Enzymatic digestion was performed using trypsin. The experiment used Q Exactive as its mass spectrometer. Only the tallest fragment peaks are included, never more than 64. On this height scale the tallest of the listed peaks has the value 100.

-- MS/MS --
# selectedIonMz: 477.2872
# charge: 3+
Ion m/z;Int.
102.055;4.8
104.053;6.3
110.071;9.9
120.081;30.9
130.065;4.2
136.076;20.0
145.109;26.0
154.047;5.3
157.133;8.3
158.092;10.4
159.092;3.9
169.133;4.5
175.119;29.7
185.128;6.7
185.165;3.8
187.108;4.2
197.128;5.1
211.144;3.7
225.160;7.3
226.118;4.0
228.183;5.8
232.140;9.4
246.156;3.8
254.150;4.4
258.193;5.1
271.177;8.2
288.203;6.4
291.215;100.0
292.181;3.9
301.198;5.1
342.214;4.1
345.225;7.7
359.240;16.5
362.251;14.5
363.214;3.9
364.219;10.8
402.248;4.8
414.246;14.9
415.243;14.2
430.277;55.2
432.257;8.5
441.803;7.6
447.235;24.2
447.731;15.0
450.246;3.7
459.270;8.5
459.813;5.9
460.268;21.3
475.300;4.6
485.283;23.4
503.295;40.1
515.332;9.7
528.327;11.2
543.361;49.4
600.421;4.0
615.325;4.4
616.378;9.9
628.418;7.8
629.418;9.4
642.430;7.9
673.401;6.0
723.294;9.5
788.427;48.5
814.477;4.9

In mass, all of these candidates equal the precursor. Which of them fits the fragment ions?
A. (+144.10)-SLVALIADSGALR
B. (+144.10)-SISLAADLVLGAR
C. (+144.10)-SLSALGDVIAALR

Answer: C, (+144.10)-SLSALGDVIAALR. Matched fragment ions of the b and y series: 8 for A, 9 for B and 14 for C.

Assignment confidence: 99%
Fragment annotation: 145.109 cleaved tag, 157.133 internal-AL-CO, 158.092 y1-NH3, 175.119 y1, 185.128 internal-AL, 232.140 b1, 271.177 y2-NH3, 288.203 y2, 342.214 y3-NH3, 345.225 b2, 359.240 y3, 414.246 b3-H2O, 430.277 y4, 432.257 b3, 475.300 a4, 485.283 b4-H2O, 503.295 b4, 543.361 y5, 616.378 b5, 642.430 y6, 673.401 b6, 788.427 b7, 814.477 y8